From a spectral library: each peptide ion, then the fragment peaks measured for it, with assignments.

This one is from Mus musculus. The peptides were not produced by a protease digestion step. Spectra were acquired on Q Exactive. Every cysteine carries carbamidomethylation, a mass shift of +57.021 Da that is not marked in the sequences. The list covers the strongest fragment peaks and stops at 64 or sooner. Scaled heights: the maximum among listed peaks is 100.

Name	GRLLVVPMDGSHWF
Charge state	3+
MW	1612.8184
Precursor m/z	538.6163
110.072 17 imm H
120.081 10 imm F
129.102 8
136.076 2
148.004 88
149.999 3
153.102 13
159.091 25 imm W
162.103 2
166.087 2 y1
197.103 2 b2-NH3
201.105 12
225.098 2
227.175 2
229.100 3
264.109 3 internal GSH-H2O
282.120 5 internal GSH
296.150 2
299.061 3
310.187 5 b3-NH3
324.145 6
327.211 2 b3
335.139 8
344.127 4 internal PMD
352.164 2 y2
359.235 4
377.246 4
379.137 2
395.255 10
397.146 11 internal DGSH
406.163 4
411.176 2 internal SHW
412.302 6 a4
413.265 17
415.167 2
431.277 4
440.200 2
440.298 21 b4
484.249 100
488.703 5 y8++
489.215 8 y3
494.344 2
500.193 2
502.259 47
511.371 44
520.271 44
528.186 7
555.231 4
583.227 7
597.244 7
607.225 5
610.440 46 a6
625.238 17 internal PMDGSH
633.276 9 y5
636.418 5
638.435 53 b6
686.263 2
714.265 3
748.307 11 y6
783.319 2
811.319 2
879.343 10 y7
976.390 10 y8
1168.175 2
Certainty: very high, 99%

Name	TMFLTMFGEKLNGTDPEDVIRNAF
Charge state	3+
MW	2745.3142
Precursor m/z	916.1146
101.070 3
104.053 3 imm M
110.072 3
120.081 31 imm F
129.102 27
136.076 8
157.097 28
166.086 4 y1
199.107 3 internal PE-CO
205.100 43 a2
215.138 4 internal LT
227.103 4 internal PE
233.095 45 b2
233.165 9 internal FL-CO
240.134 3
251.122 3 internal MF-CO
261.160 5 internal FL
279.117 4 internal MF
328.167 2
334.139 6 y3-NH3
342.129 3 internal DPE
344.197 7 internal FLT-H2O
362.154 2 b3-H2O
362.206 4 internal FLT
380.163 33 b3
441.198 2 internal PEDV
462.234 3 internal FGEK
463.199 2
465.187 2
465.255 2
493.246 2 b4
507.268 12 y4
558.264 2
576.288 3 b5-H2O
620.348 8 y5
707.334 2 b6-H2O
719.418 22 y6
807.400 7
815.391 4
834.446 19 y7
836.425 2 y15-NH3++
895.449 2
917.875 2
962.454 4
963.476 8 y8
1011.494 2 y18++
1011.997 7
1043.508 4 y9-NH3
1060.540 100 y9
1062.557 11
1078.001 3
1127.535 9 y20++
1175.552 5 y10
1176.545 6 y10 isotope
1194.539 6
1308.620 2
1333.612 9 y12
1447.681 9 y13
1448.665 6
1560.730 2
1561.744 4
1688.802 2
2003.966 12 y18-H2O
2236.034 5 y20-H2O
Certainty: very high, 99%

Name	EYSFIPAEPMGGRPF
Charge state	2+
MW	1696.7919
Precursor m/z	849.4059
102.055 4 a1
104.053 5 imm M
110.072 10
120.081 30 imm F
129.102 25
136.076 17 imm Y
141.103 2 internal PA-CO
143.118 2
157.133 5
159.091 2
166.086 4 y1
169.097 5 internal PA
173.129 4
185.128 3
188.071 6
197.128 1
199.180 2
201.123 6
207.113 2 internal SF-CO
229.118 2
233.165 2
235.107 4 internal SF
243.134 4
256.166 2
259.122 2
263.139 2 y2
265.118 6 a2
275.102 2 b2-H2O
293.113 5 b2
298.139 3 internal PAE
325.187 1
344.124 5
348.190 7 internal SFI
362.135 17 b3-H2O
380.148 6 b3
461.274 2
463.200 2
477.233 2
481.207 5
491.190 2
509.203 6 b4-H2O
687.354 2
734.395 2
761.372 26 y7
796.381 4
796.585 2
797.368 2
826.393 2
841.459 2
841.927 3
847.445 2
890.419 2 y8
897.490 2
925.474 2
1058.513 100 y10
1082.570 2
1100.904 2
1127.554 2
1128.588 2
1156.653 2
1171.581 3 y11
1224.638 2
1240.627 3
1323.368 2
Certainty: very high, 99%

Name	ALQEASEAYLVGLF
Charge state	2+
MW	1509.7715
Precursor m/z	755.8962
101.070 24 imm Q
102.056 17 imm E
103.055 3
110.072 24
120.081 100 imm F
129.102 65
136.076 64 imm Y
141.102 4
143.118 63
157.097 5
157.134 19 a2
159.092 18
165.055 3
166.086 53 y1
169.097 4
169.133 6
171.113 35
173.129 10
182.081 4
183.112 11
183.149 5
185.128 15 b2
185.165 5
187.144 3
200.140 3
201.123 6
207.112 18
211.107 15
211.142 4
213.160 7
215.139 3
229.118 12
240.135 5
242.149 6
258.108 16
259.122 3
270.109 5 internal EAS-H2O
270.181 18 internal LVG
279.170 21 y2
288.121 4 internal EAS
299.061 3
312.122 5
313.187 5 b3
328.185 4
329.146 4 internal QEA
348.192 5 internal AYL
371.193 3 internal LQE
385.208 5
442.227 6 b4
472.232 4
513.261 7 b5
581.217 4
583.250 6
674.368 5
694.310 4
740.069 5
800.378 35 b8
841.720 5
849.293 5
850.492 5
963.437 24 b9
965.438 6
1010.558 6
1160.313 6
Certainty: very high, 99%

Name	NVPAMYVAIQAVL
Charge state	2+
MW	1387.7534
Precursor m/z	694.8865
101.070 17 imm Q
104.053 3 imm M
110.071 4
115.087 2
120.081 15
127.087 5
129.102 19
131.118 3
132.102 3 y1
133.087 2
136.076 8 imm Y
141.102 15
143.118 10
155.081 2
159.092 2
166.086 2
169.097 30
171.113 10
185.128 3
185.164 2
186.124 100 a2
197.128 3
200.104 8
201.123 4
214.119 28 b2
231.170 16 y2
240.135 3
240.890 2
242.150 14
282.183 2
287.634 2
299.172 10 internal QAV
300.138 9 internal PAM
300.170 1
311.173 3 b3
313.187 12 internal AIQ
334.176 3 internal YVA
373.699 10
382.211 3 b4
384.223 6 internal AIQA
406.317 2
410.242 3
412.252 4
435.207 6
463.199 20 internal PAMY
473.247 3
509.968 2
513.257 3 b5
538.253 12
560.245 4
562.272 21 internal PAMYV
605.317 13
633.307 74 internal PAMYVA
648.169 11
746.388 24
748.377 3
773.298 4
798.743 5
846.420 5 b8
874.438 16
942.510 4
945.491 6
946.483 6
1143.750 4
Certainty: very high, 99%